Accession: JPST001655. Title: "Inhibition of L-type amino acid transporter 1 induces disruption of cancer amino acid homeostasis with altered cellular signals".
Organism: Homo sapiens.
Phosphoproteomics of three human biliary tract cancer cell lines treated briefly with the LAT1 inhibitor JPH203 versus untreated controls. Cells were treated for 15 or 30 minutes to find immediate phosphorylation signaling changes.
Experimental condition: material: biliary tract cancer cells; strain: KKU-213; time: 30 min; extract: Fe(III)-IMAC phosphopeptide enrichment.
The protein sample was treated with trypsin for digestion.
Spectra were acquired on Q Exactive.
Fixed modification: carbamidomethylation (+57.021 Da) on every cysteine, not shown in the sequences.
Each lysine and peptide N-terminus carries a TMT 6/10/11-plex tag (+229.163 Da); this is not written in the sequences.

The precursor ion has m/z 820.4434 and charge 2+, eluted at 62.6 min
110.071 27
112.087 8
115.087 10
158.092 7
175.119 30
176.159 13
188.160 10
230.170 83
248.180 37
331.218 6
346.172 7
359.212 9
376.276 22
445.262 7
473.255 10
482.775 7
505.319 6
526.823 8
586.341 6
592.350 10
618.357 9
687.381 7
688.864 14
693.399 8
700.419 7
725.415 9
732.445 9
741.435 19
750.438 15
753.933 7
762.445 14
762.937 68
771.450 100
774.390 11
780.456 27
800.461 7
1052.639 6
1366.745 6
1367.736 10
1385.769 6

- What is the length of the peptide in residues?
  Residue count: 12.

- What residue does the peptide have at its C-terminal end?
  Arginine, i.e. R.

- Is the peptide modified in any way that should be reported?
  Yes, the peptide carries phosphorylation on S6.

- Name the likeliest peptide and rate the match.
  ENLRLS(ph)GVVTSR
Confidence: 95%
Next best: none

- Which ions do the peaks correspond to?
  112.087 [imm R-NH3]; 158.092 [y1-NH3]; 175.119 [y1]; 230.170 [tag ion]; 331.218 [a1]; 346.172 [y3-NH3]; 359.212 [b1]; 445.262 [a2]; 473.255 [b2]; 586.341 [b3]; 592.350 [y11-H3PO4++]; 618.357 [y6]; 687.381 [y7-H3PO4]; 725.415 [b4-NH3]; 771.450 [precursor-H3PO4++]; 800.461 [y8-H3PO4]

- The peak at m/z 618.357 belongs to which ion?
  The signal at m/z 618.357 corresponds to y6, namely the last 6 residues (GVVTSR), charge 1+.

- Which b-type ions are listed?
  b1, b2 and b3.

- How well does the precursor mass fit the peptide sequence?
  The mass error is +4.0 ppm, as the calculated m/z is 820.4401.